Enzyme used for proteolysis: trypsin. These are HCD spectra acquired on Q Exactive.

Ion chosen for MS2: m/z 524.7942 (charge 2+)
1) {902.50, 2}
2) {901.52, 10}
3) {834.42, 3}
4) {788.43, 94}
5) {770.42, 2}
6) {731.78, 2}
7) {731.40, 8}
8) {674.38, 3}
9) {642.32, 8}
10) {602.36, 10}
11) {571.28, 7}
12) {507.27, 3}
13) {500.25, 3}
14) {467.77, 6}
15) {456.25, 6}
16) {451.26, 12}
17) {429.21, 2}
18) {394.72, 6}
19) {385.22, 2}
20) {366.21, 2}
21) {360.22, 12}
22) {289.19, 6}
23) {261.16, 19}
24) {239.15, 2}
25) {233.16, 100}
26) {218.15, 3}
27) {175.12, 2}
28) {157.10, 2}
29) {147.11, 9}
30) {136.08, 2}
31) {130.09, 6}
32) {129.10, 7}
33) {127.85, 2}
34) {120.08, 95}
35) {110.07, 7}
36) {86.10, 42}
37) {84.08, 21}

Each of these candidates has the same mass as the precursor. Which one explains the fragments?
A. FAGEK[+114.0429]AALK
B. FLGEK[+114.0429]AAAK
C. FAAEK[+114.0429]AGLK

Candidate B, FLGEK[+114.0429]AAAK. Matched b and y ions: 3 for A, 12 for B and 3 for C.

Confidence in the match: 99%
Annotated peaks: 84.08 [Imm-K-NH3], 86.10 [Imm-L/I], 120.08 [Imm-F], 129.10 [y1-H2O+], 130.09 [y1-NH3+], 147.11 [y1+], 218.15 [y2+], 233.16 [a2+], 261.16 [b2+], 289.19 [y3+], 360.22 [y4+], 366.21 [y6++], 385.22 [internal-K[+114.0429]AA], 394.72 [y7++], 429.21 [b4-H2O+], 451.26 [y8++], 456.25 [internal-K[+114.0429]AAA], 500.25 [internal-GEK[+114.0429]A], 602.36 [y5+], 731.40 [y6+], 770.42 [y7-H2O+], 788.43 [y7+], 901.52 [y8+]